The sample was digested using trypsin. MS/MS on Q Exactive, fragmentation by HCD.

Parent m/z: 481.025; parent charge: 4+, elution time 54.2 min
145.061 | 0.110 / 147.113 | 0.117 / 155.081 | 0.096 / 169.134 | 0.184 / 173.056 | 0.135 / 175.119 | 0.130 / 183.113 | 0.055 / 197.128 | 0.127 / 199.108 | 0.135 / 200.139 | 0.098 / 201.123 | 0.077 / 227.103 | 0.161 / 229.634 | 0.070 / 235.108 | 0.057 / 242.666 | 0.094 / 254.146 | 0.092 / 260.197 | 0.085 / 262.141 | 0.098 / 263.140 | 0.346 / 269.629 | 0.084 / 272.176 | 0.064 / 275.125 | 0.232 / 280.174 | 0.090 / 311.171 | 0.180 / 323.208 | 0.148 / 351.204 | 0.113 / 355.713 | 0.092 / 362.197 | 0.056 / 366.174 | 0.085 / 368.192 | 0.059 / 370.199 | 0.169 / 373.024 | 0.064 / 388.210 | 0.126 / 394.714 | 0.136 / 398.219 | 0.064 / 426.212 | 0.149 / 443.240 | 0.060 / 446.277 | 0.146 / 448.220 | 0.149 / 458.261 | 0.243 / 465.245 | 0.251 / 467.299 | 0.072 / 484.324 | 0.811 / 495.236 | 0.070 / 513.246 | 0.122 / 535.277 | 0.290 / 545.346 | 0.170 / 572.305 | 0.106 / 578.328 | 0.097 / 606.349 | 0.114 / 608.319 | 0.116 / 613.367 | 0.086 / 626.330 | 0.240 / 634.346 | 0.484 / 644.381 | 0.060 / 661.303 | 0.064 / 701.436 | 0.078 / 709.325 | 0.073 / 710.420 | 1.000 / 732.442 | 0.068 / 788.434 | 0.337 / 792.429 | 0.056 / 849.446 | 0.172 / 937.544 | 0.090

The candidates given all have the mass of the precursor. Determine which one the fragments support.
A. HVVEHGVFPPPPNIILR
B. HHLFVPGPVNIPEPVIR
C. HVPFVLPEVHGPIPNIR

HHLFVPGPVNIPEPVIR, listed as B.

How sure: almost certain, 99%
Peak assignments:
710.420 y6
484.324 y4
634.346 b5
535.277 b4
465.245 int. PGPVN
275.125 b2
169.134 int. VP-CO
311.171 int. PVN
370.199 b3-H2O
227.103 int. PE
394.714 b7++
199.108 int. PE-CO
175.119 y1
197.128 int. VP
388.210 b3
606.349 a5
351.204 int. VPGP
578.328 int. PGPVNI
155.081 int. PG
242.666 y4++
355.713 y6++
937.544 y8
613.367 y5
467.299 y4-NH3
398.219 int. HLF
644.381 y12++
443.240 b8++
368.192 int. GPVN